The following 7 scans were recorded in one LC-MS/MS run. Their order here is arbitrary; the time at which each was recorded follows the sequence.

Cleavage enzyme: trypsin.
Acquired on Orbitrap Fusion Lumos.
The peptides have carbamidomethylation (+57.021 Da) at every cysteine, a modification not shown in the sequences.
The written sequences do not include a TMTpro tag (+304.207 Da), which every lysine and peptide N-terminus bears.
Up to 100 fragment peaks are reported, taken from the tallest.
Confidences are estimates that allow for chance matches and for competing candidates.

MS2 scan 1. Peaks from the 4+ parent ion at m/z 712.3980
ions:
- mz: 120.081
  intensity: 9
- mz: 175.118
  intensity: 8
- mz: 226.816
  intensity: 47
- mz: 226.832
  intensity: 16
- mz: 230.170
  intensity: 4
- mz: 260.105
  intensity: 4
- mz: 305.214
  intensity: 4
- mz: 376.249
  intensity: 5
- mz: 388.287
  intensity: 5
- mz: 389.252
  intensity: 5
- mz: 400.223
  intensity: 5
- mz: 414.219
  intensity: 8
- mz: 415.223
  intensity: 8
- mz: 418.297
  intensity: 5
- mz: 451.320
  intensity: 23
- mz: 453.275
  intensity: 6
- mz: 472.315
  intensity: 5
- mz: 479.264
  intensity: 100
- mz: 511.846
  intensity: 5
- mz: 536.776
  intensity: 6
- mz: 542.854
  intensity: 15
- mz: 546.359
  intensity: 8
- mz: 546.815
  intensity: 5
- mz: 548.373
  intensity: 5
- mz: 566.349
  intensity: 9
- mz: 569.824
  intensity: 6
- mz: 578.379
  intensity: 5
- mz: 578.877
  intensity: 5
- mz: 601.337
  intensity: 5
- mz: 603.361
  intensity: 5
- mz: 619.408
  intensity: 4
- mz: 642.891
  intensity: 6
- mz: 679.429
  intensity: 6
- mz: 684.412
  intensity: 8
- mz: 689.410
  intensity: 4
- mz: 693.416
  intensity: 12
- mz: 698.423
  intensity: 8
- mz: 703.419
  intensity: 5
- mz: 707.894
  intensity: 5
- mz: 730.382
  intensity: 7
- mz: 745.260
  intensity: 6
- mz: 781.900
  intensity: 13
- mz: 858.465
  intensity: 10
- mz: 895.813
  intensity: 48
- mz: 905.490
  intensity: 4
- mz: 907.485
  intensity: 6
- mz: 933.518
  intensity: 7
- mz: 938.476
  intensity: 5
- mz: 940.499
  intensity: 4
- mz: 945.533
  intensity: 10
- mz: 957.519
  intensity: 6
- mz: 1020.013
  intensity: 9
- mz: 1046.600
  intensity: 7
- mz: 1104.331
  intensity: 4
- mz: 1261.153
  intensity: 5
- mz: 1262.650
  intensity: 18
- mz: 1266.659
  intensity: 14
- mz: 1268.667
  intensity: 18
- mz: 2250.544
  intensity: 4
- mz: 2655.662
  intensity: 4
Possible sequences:
- AKYIAETFLEDAREVNNVR [99%]
Peaks accounted for:
479.264: y8++
542.854: b4++
781.900: y13++
693.416: b7++
945.533: b11++
858.465: b17+++
120.081: F immonium
1020.013: y17++
175.118: y1
684.412: b7-H2O++
730.382: y6
536.776: y9++
642.891: b6++
957.519: y8
938.476: y16++
376.249: b1
601.337: y5
578.877: b5++ isotope
707.894: p-H2O++++
578.379: b5++
305.214: tag ion
940.499: y8-NH3
RT: 85.4 min

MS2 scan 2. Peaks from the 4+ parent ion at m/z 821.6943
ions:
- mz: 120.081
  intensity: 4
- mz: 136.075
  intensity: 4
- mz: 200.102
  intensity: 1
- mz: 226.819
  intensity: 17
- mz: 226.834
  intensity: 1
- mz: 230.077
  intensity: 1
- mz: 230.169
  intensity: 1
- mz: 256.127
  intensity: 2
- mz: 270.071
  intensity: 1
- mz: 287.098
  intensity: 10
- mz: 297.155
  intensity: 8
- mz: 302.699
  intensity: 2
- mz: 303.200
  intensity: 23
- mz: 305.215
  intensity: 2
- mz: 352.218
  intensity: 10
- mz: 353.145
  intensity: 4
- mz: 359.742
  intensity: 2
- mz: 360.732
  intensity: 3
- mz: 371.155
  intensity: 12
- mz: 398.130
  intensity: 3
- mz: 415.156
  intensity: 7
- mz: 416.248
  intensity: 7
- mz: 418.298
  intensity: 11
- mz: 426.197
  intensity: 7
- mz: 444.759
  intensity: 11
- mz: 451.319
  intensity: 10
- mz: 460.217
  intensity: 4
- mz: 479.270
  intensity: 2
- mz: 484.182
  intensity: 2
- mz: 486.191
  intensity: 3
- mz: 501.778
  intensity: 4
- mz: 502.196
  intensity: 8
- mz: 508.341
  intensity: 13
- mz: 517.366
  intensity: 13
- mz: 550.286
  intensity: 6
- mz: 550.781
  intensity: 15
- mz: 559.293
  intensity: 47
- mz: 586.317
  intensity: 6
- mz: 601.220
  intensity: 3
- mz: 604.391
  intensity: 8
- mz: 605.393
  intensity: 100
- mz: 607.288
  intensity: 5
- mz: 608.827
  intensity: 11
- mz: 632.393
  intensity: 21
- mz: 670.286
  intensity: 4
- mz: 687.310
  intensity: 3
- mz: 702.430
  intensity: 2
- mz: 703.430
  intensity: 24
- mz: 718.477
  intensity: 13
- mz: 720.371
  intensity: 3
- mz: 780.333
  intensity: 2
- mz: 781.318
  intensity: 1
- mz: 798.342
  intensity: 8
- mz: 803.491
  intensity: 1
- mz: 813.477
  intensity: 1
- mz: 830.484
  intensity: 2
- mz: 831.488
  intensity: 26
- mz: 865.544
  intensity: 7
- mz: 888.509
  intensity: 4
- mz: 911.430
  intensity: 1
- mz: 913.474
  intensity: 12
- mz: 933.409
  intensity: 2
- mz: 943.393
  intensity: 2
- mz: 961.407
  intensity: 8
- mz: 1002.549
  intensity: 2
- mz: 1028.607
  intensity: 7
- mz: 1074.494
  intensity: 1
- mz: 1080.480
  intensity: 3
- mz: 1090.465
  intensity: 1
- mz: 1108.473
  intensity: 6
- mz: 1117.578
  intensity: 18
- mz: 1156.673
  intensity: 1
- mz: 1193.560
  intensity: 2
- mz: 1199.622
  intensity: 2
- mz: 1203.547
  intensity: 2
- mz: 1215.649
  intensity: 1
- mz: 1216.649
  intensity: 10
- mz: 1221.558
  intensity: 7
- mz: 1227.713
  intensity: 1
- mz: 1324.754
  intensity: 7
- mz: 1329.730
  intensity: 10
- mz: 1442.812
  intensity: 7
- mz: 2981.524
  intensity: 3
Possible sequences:
- IVDAQGNDVLIPGTDM[+15.9949]PAQYFLPGK [99%]
Peaks accounted for:
605.393: y3
831.488: b5
703.430: b4
303.200: y3++
632.393: b3
1117.578: b8
718.477: y4
508.341: y2
517.366: b2
371.155: int(PGTD)
418.298: b1
1329.730: b10
287.098: int(GND)
451.319: y1
1216.649: b9
297.155: int(PAQ)
1442.812: b11
865.544: y5
415.156: int(QGND)
1324.754: y9
1028.607: y6
607.288: int(PAQYF)
888.509: b6
120.081: F immonium
136.075: Y immonium
460.217: int(PAQY)
720.371: int(PAQYFL)
1002.549: b7
359.742: y4++
305.215: tag ion
256.127: int(PGT)
1199.622: b9-NH3
230.077: int(ND)
200.102: int(AQ)
1156.673: y7
803.491: a5
813.477: b5-H2O
1227.713: y8
RT: 88.9 min

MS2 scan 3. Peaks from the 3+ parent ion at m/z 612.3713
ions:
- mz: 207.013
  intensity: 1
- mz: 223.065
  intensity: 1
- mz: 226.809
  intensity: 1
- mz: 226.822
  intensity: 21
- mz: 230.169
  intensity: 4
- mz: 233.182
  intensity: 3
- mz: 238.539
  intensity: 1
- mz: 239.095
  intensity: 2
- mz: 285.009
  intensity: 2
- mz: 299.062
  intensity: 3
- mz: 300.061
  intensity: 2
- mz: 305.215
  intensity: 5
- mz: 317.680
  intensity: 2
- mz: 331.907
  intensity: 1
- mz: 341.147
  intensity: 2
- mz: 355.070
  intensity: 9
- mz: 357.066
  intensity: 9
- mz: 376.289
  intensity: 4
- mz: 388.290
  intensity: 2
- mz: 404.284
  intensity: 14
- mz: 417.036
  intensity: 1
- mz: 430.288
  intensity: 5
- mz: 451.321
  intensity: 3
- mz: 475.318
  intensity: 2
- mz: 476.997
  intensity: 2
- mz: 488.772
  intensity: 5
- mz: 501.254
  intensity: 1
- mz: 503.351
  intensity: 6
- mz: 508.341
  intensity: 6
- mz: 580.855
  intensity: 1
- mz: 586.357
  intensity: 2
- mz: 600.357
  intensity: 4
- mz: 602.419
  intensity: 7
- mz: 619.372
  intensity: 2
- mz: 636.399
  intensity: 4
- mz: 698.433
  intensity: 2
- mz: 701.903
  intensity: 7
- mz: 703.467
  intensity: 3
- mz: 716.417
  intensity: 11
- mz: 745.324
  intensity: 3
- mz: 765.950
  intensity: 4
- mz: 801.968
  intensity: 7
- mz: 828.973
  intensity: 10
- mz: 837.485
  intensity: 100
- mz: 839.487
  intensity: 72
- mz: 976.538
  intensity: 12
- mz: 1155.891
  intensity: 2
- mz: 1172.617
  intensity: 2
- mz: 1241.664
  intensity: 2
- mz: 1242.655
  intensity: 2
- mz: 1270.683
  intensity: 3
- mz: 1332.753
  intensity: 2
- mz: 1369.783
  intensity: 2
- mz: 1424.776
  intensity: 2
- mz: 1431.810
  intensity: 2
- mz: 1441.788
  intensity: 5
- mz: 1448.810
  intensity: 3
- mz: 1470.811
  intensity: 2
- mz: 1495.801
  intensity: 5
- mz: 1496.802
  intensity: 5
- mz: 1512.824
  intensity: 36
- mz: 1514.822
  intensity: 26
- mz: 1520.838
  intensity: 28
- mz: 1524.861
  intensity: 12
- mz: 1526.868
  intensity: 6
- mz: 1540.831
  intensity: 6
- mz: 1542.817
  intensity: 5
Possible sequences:
- VVVTRPGGEQGK [99%]
Peaks accounted for:
404.284: b1
976.538: y7
716.417: y11++
602.419: b3
508.341: y2
503.351: b2
305.215: tag ion
488.772: y7++
430.288: b5++
376.289: a1
600.357: b9++
636.399: y3
451.321: y1
703.467: b4
1431.810: y11
619.372: y3-NH3
1332.753: y10
RT: 44.1 min

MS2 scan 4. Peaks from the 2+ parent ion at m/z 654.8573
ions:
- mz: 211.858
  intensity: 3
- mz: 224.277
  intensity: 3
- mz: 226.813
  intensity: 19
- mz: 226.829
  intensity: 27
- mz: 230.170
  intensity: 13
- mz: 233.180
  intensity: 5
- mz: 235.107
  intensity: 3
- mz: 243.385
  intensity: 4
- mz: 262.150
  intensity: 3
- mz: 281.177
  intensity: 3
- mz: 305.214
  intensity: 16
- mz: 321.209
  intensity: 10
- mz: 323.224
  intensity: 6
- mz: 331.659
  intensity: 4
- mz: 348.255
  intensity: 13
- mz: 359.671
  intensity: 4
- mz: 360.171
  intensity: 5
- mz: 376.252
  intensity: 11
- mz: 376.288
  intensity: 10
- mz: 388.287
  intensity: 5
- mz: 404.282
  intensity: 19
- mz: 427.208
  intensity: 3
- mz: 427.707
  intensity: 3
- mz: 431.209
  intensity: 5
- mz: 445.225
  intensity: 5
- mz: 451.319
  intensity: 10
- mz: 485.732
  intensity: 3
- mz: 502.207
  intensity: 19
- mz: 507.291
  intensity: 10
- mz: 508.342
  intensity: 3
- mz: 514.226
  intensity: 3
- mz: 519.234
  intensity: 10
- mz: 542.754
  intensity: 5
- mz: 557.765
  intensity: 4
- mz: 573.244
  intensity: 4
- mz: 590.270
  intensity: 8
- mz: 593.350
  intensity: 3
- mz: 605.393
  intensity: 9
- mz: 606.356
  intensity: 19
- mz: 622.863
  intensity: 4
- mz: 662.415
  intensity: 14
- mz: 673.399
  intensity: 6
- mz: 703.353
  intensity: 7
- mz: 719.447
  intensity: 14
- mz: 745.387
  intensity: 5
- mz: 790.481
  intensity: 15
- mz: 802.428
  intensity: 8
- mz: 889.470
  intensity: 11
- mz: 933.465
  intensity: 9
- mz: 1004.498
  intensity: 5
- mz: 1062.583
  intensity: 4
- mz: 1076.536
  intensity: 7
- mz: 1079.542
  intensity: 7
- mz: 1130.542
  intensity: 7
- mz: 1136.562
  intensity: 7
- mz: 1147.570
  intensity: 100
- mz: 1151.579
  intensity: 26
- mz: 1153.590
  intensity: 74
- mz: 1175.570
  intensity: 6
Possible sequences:
- AMVIAPCSR [99%]
Peaks accounted for:
606.356: b3
502.207: y4-NH3
305.214: tag ion
790.481: b5
719.447: b4
348.255: a1
376.252: b1
507.291: b2
519.234: y4
933.465: y8
590.270: y5
802.428: y7
703.353: y6
573.244: y5-NH3
262.150: y2
RT: 53.1 min

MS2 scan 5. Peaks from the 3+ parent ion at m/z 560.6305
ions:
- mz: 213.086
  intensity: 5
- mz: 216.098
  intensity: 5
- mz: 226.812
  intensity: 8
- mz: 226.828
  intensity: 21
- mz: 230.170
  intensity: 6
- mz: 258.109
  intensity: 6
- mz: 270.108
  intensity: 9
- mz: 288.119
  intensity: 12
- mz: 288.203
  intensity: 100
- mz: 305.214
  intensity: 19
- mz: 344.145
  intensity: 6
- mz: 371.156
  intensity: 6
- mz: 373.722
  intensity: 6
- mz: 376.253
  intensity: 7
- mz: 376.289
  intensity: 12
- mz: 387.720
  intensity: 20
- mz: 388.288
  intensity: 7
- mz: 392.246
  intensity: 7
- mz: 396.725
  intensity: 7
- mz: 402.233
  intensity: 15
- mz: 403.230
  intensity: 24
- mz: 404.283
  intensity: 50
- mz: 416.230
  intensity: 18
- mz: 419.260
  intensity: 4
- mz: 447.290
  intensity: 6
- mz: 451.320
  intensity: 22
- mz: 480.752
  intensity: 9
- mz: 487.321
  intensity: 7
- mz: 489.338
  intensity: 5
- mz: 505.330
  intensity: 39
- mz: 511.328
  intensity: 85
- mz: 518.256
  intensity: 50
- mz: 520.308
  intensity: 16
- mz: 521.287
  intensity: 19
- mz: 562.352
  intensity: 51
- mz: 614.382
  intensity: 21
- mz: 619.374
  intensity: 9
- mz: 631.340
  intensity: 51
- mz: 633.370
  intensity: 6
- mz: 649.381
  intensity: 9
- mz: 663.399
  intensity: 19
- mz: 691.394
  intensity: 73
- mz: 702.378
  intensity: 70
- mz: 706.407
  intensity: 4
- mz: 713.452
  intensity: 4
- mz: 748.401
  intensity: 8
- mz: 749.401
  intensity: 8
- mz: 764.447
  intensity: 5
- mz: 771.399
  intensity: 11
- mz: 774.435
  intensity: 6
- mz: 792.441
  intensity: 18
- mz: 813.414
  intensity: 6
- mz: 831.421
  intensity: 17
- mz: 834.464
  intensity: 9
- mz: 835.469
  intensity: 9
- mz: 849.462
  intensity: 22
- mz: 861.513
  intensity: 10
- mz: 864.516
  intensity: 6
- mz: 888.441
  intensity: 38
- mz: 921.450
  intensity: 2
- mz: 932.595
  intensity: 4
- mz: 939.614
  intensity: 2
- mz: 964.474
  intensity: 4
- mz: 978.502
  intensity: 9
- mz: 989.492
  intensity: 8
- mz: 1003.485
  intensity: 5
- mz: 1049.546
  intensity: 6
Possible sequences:
- VTGETGEAIDDLR [99%]
Peaks accounted for:
288.203: y2
691.394: b4
702.378: y6
631.340: y5
562.352: b3
404.283: b1
518.256: y4
505.330: b2
888.441: y8
403.230: y3
849.462: b6
305.214: tag ion
663.399: a4
792.441: b5
831.421: y7
376.289: a1
288.119: int(TGE)
978.502: b7
270.108: int(TGE-H2O)
989.492: y9
487.321: b2-H2O
258.109: int(GEA)
813.414: y7-H2O
344.145: int(IDD)
774.435: b5-H2O
1049.546: b8
764.447: a5
Probably co-isolated: NTVSQMVYK/3 at m/z 559.99, with y1 451.320, b2 520.308, y2 614.382, b3 619.374, b4 706.407, y3 713.452, b5 834.464
RT: 58.5 min

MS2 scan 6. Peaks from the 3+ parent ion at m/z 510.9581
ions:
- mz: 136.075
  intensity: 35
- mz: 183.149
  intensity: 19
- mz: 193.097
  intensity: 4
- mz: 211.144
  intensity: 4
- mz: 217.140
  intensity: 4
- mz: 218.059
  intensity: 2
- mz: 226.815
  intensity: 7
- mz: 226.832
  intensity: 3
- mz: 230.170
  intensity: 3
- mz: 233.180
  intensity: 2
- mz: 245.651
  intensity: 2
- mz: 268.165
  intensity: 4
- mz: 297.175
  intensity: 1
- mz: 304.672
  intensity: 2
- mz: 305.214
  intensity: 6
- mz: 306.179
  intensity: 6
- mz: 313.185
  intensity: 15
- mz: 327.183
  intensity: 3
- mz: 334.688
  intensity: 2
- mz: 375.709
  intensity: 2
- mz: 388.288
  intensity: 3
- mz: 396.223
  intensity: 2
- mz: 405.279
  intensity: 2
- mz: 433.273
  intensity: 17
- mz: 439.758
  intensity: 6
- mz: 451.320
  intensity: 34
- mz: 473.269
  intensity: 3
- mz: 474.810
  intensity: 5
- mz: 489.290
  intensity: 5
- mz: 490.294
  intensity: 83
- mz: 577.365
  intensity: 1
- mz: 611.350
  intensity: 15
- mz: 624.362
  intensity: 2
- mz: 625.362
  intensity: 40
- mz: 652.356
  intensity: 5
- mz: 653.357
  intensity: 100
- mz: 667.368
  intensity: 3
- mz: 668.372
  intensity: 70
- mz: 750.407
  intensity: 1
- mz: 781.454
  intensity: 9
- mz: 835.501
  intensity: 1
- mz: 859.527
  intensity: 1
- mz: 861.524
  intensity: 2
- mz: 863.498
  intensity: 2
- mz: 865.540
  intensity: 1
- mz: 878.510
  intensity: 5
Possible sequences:
- QGYPIGCK [99%]
Peaks accounted for:
653.357: b3
490.294: b2
668.372: y3
625.362: a3
136.075: Y immonium
451.320: y1
183.149: int(PI-CO)
433.273: b1
611.350: y2
781.454: y4
306.179: y2++
439.758: y5++
305.214: tag ion
878.510: y5
268.165: int(PIG)
211.144: int(PI)
473.269: b2-NH3
405.279: a1
863.498: b5
334.688: y3++
218.059: int(GC)
750.407: b4
835.501: a5
RT: 51.2 min

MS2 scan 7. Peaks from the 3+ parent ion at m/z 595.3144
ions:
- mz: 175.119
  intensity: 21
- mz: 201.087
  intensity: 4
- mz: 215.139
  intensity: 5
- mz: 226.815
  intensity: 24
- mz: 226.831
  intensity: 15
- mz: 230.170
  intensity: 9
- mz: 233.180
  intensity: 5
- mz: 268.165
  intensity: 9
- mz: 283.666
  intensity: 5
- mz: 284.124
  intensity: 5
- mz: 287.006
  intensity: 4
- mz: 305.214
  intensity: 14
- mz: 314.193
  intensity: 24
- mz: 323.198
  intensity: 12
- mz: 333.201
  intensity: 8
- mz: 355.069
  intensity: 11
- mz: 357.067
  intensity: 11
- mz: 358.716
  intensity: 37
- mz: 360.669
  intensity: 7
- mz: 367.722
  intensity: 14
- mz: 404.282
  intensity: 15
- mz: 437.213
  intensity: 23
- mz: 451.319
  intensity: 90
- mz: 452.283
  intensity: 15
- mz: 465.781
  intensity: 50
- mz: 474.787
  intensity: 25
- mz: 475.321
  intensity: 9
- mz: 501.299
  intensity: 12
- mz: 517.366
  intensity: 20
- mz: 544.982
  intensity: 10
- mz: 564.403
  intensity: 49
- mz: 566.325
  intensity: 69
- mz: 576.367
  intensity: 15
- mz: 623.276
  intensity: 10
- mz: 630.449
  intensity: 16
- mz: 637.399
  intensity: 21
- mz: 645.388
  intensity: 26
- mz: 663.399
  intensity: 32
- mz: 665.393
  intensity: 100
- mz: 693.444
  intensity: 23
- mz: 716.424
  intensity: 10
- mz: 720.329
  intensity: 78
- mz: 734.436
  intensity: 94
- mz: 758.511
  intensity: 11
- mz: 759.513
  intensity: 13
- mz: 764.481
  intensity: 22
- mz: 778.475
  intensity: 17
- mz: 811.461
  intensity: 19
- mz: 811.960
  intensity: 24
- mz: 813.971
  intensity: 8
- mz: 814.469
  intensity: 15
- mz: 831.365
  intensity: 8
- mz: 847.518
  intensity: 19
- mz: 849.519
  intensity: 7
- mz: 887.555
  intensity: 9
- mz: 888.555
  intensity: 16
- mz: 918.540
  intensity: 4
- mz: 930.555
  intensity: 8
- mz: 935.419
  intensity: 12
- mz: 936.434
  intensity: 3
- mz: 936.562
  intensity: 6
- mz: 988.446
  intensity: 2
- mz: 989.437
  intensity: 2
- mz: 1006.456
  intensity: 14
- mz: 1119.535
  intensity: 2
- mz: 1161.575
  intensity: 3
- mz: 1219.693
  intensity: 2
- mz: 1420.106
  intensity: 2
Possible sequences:
- FNVLASQPADFDR [99%]
Peaks accounted for:
665.393: b3
720.329: y6
566.325: b2
437.213: y3
637.399: a3
175.119: y1
778.475: b4
452.283: b1
1006.456: y9
305.214: tag ion
935.419: y8
623.276: y5
831.365: y7-NH3
849.519: b5
360.669: y6++
284.124: int(PAD)
918.540: b6-H2O
989.437: y9-NH3
1119.535: y10
988.446: y9-H2O
RT: 75.2 min